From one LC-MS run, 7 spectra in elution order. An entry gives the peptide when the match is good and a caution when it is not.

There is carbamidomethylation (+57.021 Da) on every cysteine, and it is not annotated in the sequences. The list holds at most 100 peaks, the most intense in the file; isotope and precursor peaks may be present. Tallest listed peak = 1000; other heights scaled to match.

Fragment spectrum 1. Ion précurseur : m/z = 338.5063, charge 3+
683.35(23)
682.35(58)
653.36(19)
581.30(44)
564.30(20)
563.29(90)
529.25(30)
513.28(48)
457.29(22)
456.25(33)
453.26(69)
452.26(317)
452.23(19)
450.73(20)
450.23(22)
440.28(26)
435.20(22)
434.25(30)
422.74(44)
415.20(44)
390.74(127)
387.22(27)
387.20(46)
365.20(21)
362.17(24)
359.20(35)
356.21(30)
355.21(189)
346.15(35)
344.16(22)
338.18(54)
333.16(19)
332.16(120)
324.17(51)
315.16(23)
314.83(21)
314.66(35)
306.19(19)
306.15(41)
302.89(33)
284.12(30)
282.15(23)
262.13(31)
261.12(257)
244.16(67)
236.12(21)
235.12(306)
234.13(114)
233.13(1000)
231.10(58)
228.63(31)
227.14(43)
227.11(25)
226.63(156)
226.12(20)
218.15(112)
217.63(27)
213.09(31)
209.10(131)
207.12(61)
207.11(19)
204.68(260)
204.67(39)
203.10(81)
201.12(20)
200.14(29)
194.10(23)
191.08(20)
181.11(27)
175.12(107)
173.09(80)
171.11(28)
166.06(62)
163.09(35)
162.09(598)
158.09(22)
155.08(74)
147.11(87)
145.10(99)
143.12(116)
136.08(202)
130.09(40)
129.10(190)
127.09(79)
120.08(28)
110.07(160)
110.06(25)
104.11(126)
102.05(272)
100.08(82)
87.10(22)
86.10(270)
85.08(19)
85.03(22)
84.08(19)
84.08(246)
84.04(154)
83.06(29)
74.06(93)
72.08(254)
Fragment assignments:
y1²⁺	74.06
imm. E-H2O	84.04
imm. K-NH3	84.08
imm. K-NH3 iso1	85.08
imm. E	102.05
imm. H	110.07
y1-H2O	129.10
y1-NH3	130.09
imm. Y	136.08
y1	147.11
y2-H2O	200.14
y2-NH3	201.12
y2	218.15
y4²⁺	226.63
y4²⁺ iso1	227.14
a2	233.13
a2 iso1	234.13
b2	261.12
b2 iso1	262.13
y5-H2O²⁺	282.15
y8³⁺	306.15
b3	332.16
b3 iso1	333.16
y3	355.21
y3 iso1	356.21
b4-H2O	415.20
y4-H2O	434.25
internal EPHA	435.20
y4	452.26
y4 iso1	453.26
y5-H2O	563.29
y5-H2O iso1	564.30
y5	581.30
y6	682.35
y6 iso1	683.35
Shortlist: {"[Delta:H(2)C(2)]-AYATEPHAK": "fairly high"}
Bonds covered: 8 of 8
Residues whose order the peaks leave open: none

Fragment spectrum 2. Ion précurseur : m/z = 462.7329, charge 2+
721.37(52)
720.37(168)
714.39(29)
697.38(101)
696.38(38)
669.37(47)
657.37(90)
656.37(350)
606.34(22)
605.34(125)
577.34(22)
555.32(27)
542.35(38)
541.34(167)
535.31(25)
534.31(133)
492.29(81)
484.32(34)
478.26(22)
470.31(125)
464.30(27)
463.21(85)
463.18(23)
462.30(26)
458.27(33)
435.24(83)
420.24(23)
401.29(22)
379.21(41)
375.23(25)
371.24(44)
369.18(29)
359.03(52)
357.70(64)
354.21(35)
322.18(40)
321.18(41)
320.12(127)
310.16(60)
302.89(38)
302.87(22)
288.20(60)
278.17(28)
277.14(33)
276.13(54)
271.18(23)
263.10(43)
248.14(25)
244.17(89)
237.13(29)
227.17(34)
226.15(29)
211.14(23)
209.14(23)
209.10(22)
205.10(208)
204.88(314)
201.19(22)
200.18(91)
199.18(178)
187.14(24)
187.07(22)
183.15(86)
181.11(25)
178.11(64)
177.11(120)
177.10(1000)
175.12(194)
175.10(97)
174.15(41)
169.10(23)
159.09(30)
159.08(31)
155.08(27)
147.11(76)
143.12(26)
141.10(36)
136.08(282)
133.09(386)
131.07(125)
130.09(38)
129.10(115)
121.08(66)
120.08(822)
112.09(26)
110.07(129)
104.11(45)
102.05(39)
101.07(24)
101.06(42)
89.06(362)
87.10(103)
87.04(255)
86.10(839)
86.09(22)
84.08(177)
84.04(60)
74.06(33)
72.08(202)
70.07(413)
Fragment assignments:
imm. V	72.08
imm. L/I	86.10
imm. L/I iso1	87.10
imm. R-NH3	112.09
imm. F	120.08
imm. F iso1	121.08
internal N[Deamidated]A-CO	159.08
y1	175.12
a2	177.10
a2 iso1	178.11
internal N[Deamidated]A	187.07
b2	205.10
internal FN[Deamidated]	263.10
y2-NH3	271.18
y2	288.20
b3	320.12
y3-CH4SO	371.24
y3	435.24
y4-CH4SO	470.31
y4	534.31
y4 iso1	535.31
y5-CH4SO	541.34
y5-CH4SO iso1	542.35
y5	605.34
y5 iso1	606.34
y6-CH4SO	656.37
y6-CH4SO iso1	657.37
y6	720.37
y6 iso1	721.37
Shortlist: {"GFN[Deamidated]AVM[Oxidation]IR": "fairly high"}
Molecular formula: C40H65N11O12S
Bonds covered: 6 of 7
Residues whose order the peaks leave open: G1-F2

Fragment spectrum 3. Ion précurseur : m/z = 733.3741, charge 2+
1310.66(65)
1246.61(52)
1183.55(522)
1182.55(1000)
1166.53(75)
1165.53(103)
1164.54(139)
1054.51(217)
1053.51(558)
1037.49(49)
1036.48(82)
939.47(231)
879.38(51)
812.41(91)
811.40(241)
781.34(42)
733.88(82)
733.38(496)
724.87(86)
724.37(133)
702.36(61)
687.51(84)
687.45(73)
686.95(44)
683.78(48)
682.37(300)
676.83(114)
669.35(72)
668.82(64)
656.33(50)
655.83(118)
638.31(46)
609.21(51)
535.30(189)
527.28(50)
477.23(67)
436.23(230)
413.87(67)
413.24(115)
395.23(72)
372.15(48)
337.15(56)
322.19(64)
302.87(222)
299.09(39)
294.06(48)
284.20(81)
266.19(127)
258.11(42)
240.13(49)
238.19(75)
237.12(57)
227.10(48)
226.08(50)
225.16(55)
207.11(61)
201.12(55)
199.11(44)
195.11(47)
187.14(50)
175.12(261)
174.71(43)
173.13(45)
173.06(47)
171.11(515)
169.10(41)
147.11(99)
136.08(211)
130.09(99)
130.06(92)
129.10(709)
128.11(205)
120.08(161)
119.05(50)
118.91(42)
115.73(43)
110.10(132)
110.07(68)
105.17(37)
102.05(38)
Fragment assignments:
imm. E	102.05
imm. F	120.08
a1	128.11
y1	175.12
internal QE	258.11
b2-H2O	266.19
b2	284.20
y2	322.19
internal ENQ	372.15
b3-H2O	395.23
b3	413.24
y3	436.23
b4	527.28
y4	535.30
b5-NH3	638.31
y10²⁺	655.83
y10²⁺ iso1	656.33
y5	682.37
p-H2O²⁺	724.37
p-H2O²⁺ iso1	724.87
p²⁺	733.38
p²⁺ iso1	733.88
y6	811.40
y6 iso1	812.41
y7	939.47
y8-NH3	1036.48
y8-NH3 iso1	1037.49
y8	1053.51
y8 iso1	1054.51
y9-H2O	1164.54
y9-NH3	1165.53
y9-NH3 iso1	1166.53
y9	1182.55
y9 iso1	1183.55
y10	1310.66
Shortlist: {"[Acetyl]-LKENQEFVNFR": "fairly high"}
Molecular formula: C66H100N18O20
Bonds covered: 10 of 10
Residues whose order the peaks leave open: none

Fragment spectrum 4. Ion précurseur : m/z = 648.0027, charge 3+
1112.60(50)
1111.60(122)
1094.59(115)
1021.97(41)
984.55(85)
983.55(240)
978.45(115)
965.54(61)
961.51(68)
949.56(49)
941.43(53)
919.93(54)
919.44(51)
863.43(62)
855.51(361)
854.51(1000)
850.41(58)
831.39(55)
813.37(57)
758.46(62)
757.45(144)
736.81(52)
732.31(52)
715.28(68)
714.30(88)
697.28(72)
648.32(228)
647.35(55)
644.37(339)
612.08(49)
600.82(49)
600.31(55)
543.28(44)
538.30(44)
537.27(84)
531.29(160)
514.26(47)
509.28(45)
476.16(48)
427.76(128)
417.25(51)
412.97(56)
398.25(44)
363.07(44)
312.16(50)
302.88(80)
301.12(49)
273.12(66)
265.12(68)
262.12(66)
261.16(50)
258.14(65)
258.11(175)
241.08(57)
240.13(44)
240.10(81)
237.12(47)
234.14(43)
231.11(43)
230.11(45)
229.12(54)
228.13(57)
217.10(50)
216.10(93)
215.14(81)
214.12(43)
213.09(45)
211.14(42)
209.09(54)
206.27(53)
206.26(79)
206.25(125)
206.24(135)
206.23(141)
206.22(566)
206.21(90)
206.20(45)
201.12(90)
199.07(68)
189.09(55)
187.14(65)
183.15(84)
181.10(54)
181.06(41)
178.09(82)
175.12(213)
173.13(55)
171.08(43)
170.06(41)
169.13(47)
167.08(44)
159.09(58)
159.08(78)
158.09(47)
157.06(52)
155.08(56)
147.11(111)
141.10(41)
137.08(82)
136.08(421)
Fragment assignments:
y1-NH3	158.09
y1	175.12
b3-NH3²⁺	178.09
b2-H2O	240.13
b2	258.14
y3	417.25
y7²⁺	427.76
y4-NH3	514.26
y4	531.29
y5	644.37
b7-H2O	714.30
b7-NH3	715.28
b7	732.31
y6	757.45
y6 iso1	758.46
b8-H2O	813.37
b8	831.39
y7	854.51
y7 iso1	855.51
b9-H2O	941.43
y8-H2O	965.54
y8	983.55
y8 iso1	984.55
y9-NH3	1094.59
y9	1111.60
Shortlist: {"Q[Deamidated]KNGDTSVQEPLLNLER": "medium", "QKN[Deamidated]GDTSVQEPLLNLER": "very low"}
The fragments leave the site open.

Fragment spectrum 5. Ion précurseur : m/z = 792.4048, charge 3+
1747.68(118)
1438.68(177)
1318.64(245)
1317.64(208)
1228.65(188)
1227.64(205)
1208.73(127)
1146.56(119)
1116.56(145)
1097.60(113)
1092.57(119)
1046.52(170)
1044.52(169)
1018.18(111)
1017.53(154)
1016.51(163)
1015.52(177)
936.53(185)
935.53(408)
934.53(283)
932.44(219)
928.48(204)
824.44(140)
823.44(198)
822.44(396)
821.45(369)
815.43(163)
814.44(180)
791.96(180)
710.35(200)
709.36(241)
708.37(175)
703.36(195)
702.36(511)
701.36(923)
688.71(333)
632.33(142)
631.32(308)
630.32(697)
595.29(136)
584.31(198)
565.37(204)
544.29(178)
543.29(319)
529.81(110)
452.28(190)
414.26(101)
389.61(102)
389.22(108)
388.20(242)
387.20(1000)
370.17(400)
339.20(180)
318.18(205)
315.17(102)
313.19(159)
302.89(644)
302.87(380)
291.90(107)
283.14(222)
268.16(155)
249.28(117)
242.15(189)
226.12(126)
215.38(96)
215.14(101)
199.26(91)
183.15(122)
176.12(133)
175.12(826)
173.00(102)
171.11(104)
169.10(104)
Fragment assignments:
y1	175.12
y1 iso1	176.12
internal SNL	315.17
internal PQL	339.20
y3-NH3	370.17
y3	387.20
y3 iso1	388.20
internal PQLL	452.28
y5	543.29
y5 iso1	544.29
internal PQLLI	565.37
y6	630.32
y6 iso1	631.32
y6 iso2	632.33
y7	701.36
y7 iso1	702.36
y7 iso2	703.36
y8	814.44
y8 iso1	815.43
y9	928.48
y10	1015.52
y10 iso1	1016.51
y11	1146.56
Shortlist: {"GQCPQLLIYRMSNLASGVPDR": "fairly high"}
Molecular formula: C101H167N31O31S2
Bonds covered: 9 of 20
Residues whose order the peaks leave open: G1-R10, G17-V18, P19-D20

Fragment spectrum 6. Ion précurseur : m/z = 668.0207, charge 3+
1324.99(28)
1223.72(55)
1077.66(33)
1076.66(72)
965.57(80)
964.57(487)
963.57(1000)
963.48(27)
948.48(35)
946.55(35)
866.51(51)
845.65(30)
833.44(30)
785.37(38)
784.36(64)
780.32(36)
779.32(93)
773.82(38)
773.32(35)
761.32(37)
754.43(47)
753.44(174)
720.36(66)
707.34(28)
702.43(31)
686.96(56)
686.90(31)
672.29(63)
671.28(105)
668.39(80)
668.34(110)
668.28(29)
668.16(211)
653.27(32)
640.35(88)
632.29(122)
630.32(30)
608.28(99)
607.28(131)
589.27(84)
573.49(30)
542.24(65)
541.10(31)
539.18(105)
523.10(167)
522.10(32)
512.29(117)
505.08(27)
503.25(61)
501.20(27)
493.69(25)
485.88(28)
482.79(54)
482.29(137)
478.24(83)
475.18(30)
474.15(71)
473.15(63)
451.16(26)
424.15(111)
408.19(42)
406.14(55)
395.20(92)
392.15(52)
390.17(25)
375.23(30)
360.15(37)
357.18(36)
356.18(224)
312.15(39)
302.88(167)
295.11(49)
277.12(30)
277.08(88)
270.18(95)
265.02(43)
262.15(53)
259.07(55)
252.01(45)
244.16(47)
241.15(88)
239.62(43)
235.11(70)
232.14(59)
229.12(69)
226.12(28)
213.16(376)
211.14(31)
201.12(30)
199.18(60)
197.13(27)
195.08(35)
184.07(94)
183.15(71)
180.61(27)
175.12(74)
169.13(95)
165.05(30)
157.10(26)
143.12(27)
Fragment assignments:
y1	175.12
internal LP-CO	183.15
internal IS	201.12
internal LP	211.14
a2	213.16
internal LD	229.12
b2	241.15
internal EM[Oxidation]-H2O	259.07
y2	262.15
internal EM[Oxidation]	277.08
internal FE	277.12
internal M[Oxidation]F	295.11
b3	356.18
y3	375.23
internal DFE	392.15
internal FEM[Oxidation]-H2O	406.14
internal M[Oxidation]FL	408.19
internal FEM[Oxidation]	424.15
y8²⁺	482.29
y8²⁺ iso1	482.79
b4	503.25
y4	512.29
internal DFEM[Oxidation]	539.18
b5	632.29
y5	640.35
internal PILQHI	702.43
y6	753.44
y6 iso1	754.43
b6-H2O	761.32
b6	779.32
b6 iso1	780.32
y7	866.51
y8-NH3	946.55
y8	963.57
y8 iso1	964.57
y8 iso2	965.57
y9	1076.66
y9 iso1	1077.66
y10	1223.72
Shortlist: {"[Delta:H(2)C(2)]-TLDFEM[Oxidation]FLPILQHISR": "fairly high"}
Bonds covered: 14 of 15
Residues whose order the peaks leave open: T1-L2

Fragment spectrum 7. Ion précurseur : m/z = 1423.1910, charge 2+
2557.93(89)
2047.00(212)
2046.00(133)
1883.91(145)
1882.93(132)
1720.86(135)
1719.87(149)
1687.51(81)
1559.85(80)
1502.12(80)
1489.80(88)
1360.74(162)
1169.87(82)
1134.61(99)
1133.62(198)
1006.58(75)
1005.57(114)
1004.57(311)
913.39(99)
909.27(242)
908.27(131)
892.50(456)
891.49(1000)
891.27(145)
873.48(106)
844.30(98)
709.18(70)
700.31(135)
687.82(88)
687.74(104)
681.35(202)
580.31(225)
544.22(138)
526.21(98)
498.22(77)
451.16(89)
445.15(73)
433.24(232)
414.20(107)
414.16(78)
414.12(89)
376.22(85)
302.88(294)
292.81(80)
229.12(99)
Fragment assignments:
b2	229.12
y4	376.22
y5	433.24
b5-H2O	526.21
b5	544.22
y6	580.31
y7	681.35
y9-H2O	873.48
y9	891.49
y9 iso1	892.50
Shortlist: {"VEAEDLGVYYCFQGSHVPLTFGAGTK": "fairly high"}
Molecular formula: C129H189N31O40S
Bonds covered: 7 of 25
Residues whose order the peaks leave open: V1-E2, A3-D5, L6-V17, P18-L19, A23-K26

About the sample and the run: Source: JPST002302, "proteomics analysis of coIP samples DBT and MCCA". The sample material stems from Mus musculus. The sample: genotype: wild type; treatment: anti-MCCA antibody pull-down. The protease used was trypsin. Acquired on Q Exactive with HCD.